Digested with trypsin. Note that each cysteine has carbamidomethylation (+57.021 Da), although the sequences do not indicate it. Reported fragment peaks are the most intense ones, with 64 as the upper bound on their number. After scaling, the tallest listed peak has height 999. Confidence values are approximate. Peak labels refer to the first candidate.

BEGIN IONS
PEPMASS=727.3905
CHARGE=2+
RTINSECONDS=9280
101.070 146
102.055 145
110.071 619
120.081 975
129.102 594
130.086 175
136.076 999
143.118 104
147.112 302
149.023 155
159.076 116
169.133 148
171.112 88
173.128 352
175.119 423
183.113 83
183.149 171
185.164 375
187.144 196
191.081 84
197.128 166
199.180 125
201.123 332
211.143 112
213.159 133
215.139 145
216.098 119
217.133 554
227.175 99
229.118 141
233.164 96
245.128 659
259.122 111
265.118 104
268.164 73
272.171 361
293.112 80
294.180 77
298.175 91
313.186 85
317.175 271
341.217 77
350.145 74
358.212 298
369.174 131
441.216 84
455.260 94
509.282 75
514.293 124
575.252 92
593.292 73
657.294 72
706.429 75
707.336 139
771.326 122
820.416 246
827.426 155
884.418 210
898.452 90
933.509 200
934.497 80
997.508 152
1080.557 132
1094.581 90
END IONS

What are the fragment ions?
- 147.11: y(1) +K
- 294.18: y(2) +F
- 441.22: y(3) +M[Oxidation]
- 657.29: y(5) +TD
- 771.33: y(6) +N
- 884.42: y(7) +L
- 997.51: y(8) +L
- 213.16: b(2) +VL
- 129.10: y(1)-H2O
- 130.09: y(1)-NH3
- 593.29: y(5)-CH4SO
- 707.34: y(6)-CH4SO
- 820.42: y(7)-CH4SO
- 933.51: y(8)-CH4SO
- 185.16: a(2)
- 341.22: int LLN
- 358.21: int LPF
- 120.08: imm F

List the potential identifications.
VLPFLLNTDM[Oxidation]FK
Confidence in the match: very high
Could also be: n/a

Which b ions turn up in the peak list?
b2.

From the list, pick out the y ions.
y1, y2, y3, y5, y6, y7 and y8.

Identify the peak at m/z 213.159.
The identity of the m/z 213.159 peak is b(2): the first 2 residues (VL), charge 1+.

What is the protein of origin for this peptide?
Short-chain dehydrogenase/reductase 3 (A0A3Q0KBA7), residues 246 to 257.